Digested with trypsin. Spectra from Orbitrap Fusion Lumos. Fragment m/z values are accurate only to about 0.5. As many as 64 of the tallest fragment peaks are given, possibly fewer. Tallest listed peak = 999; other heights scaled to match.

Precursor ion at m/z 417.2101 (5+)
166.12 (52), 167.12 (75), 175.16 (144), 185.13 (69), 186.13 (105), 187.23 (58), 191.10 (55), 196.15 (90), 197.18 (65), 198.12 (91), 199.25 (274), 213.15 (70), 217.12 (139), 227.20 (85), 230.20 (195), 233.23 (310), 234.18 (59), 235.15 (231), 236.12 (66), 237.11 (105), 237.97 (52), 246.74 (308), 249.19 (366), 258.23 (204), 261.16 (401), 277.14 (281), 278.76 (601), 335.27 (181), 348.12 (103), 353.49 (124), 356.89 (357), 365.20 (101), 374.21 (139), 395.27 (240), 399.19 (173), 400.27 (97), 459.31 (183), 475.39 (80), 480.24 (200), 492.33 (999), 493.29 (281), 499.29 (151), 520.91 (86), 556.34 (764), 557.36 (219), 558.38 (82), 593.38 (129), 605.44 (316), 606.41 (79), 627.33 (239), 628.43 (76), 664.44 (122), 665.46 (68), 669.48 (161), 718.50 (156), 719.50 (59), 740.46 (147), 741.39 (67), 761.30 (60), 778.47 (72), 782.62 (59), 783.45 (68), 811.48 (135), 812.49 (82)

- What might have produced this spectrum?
  FDVHQLANDPYLLPHM[+15.9949]R
How sure: secure

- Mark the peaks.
  y_1 = 175.16 | y_3++ = 230.20 | a_2 = 235.15 | y_4++ = 278.76 | y_5++ = 335.27 | y_3 = 459.31 | b_4 = 499.29 | b_9++ = 520.91 | y_4 = 556.34 | y_4 iso1 = 557.36 | b_5 = 627.33 | b_5 iso1 = 628.43 | y_5 = 669.48 | b_6 = 740.46 | b_6 iso1 = 741.39 | y_6 = 782.62 | b_7 = 811.48

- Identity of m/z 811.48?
  The m/z 811.48 peak is b_7, meaning the first 7 residues (FDVHQLA), charge 1+.

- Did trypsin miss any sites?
  There are none.

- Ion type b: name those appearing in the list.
  b4, b5, b6, b7 and b9.

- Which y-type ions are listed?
  y1, y3, y4, y5 and y6.